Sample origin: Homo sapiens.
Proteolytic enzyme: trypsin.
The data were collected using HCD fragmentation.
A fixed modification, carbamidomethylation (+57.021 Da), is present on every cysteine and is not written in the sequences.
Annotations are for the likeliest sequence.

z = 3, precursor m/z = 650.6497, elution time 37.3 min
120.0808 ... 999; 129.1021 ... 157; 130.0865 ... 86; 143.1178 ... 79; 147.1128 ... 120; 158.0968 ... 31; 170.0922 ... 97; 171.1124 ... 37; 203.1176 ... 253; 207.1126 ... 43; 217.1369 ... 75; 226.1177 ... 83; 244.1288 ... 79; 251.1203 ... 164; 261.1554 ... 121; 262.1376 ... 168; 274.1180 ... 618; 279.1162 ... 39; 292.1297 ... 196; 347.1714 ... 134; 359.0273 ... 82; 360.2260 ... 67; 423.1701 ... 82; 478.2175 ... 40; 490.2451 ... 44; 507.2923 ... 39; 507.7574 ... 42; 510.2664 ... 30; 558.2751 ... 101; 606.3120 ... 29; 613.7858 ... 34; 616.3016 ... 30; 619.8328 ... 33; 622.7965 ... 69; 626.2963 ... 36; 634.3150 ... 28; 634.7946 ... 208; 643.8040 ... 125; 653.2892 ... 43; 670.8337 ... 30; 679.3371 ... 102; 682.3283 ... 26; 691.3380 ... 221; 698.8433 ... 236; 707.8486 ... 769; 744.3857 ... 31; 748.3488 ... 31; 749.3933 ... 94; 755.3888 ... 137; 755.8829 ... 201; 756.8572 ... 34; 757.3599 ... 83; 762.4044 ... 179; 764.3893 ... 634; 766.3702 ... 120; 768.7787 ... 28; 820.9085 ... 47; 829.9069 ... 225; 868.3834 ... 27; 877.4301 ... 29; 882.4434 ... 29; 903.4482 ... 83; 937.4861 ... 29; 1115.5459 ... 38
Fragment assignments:
120.0808,immonium F
129.1021,y1-H2O
130.0865,y1-NH3
143.1178,int(LG-CO)
147.1128,y1
171.1124,int(LG)
244.1288,y2-H2O
251.1203,int(FM-CO)
262.1376,y2
274.1180,b3-H2O
279.1162,int(FM)
292.1297,b3
423.1701,b4
478.2175,y4
507.7574,y8^2+
558.2751,y9^2+
606.3120,y5
613.7858,y10-H2O^2+
622.7965,y10^2+
670.8337,y11-NH3^2+
679.3371,y11^2+
698.8433,y12-H2O^2+
707.8486,y12^2+
755.3888,y13-H2O^2+
755.8829,y13-NH3^2+
762.4044,y6
764.3893,y13^2+
820.9085,y14-H2O^2+
829.9069,y14^2+
877.4301,y7
903.4482,y15^2+
1115.5459,y9
Proposed sequence: GSFMLGLETHDRKSEDK
Reliability: secure, 99%
Mods: none
Chemical formula: C82H132N24O29S
Error: -2.1 ppm
Species: Homo sapiens
Neutral mass: 1948.927 Da
Stretches of unproven order: G1-S2, S14-E15